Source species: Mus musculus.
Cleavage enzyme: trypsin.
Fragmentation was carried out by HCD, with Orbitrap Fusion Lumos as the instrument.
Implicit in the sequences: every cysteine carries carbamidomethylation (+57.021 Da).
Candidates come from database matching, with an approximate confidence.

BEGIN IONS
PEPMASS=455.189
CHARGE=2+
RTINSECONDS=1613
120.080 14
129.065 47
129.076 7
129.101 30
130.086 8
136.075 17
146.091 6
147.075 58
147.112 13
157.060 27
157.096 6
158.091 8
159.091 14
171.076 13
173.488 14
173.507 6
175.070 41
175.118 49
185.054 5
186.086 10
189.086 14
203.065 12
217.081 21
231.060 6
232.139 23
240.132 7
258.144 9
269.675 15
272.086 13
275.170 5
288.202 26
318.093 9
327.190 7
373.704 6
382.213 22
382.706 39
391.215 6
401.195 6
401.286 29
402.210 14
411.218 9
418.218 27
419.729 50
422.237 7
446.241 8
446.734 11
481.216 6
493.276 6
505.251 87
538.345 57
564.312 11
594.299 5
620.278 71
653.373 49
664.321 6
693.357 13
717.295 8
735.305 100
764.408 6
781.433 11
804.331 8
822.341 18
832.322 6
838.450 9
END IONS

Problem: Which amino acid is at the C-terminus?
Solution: Arginine, written R.

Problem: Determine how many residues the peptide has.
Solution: Peptide length = 8 residues.

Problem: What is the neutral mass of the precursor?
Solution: 908.363 Da; that is (m/z − 1.00728) times 2.

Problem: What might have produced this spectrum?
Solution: SSDDSWGR - firm, 99%

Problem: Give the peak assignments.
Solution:
735.31  y6
505.25  y4
620.28  y5
147.08  a2
175.12  y1
175.07  b2
418.22  y3
157.06  b2-H2O
232.14  y2
822.34  y7
159.09  imm(W)
272.09  b3-H2O
203.07  internal SD
318.09  internal SDD
158.09  y1-NH3
717.30  y6-H2O
804.33  y7-H2O
401.20  y3-NH3
231.06  internal DD
185.05  internal SD-H2O
Likely co-fragmented peptide: TDEAAFQK (2+, m/z 455.22): y1 147.11, b2 217.08, y2 275.17, y3 422.24, y4 493.28, y5 564.31, y6 693.36